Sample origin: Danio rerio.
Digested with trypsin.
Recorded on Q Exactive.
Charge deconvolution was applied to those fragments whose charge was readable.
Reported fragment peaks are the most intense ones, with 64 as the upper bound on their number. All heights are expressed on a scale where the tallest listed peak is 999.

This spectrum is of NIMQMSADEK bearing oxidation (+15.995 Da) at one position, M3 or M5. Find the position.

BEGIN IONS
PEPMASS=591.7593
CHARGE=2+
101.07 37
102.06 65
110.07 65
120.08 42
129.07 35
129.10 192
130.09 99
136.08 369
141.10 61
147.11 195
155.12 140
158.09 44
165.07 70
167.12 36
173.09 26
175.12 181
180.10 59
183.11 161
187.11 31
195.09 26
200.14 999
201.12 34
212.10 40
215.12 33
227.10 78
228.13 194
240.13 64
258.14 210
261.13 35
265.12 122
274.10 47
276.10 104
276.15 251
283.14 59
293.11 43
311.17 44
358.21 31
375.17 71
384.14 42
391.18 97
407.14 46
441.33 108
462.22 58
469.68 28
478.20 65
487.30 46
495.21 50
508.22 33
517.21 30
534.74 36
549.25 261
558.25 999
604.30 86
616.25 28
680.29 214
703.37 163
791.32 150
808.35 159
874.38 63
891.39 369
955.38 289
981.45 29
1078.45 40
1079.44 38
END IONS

The modified residue is M3: NIM(ox)QMSADEK. The site that agrees with b3 at 375.17, y6 at 680.29 and y7 at 808.35 is M3 and not M5.

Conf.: confident
Ion assignments:
147.11,y1
276.15,y2
391.18,y3
462.22,y4
549.25,y5
680.29,y6
808.35,y7
955.38,y8
478.20,y8++
534.74,y9++
228.13,b2
375.17,b3
129.10,y1-H2O
130.09,y1-NH3
258.14,y2-H2O
791.32,y7-NH3
891.39,y8-CH4SO
469.68,y8-NH3++
311.17,b3-CH4SO
616.25,b5-H2O
200.14,a2
261.13,internal IM(ox)
274.10,internal SAD
276.10,internal M(ox)Q
407.14,internal M(ox)QM
101.07,imm Q
102.06,imm E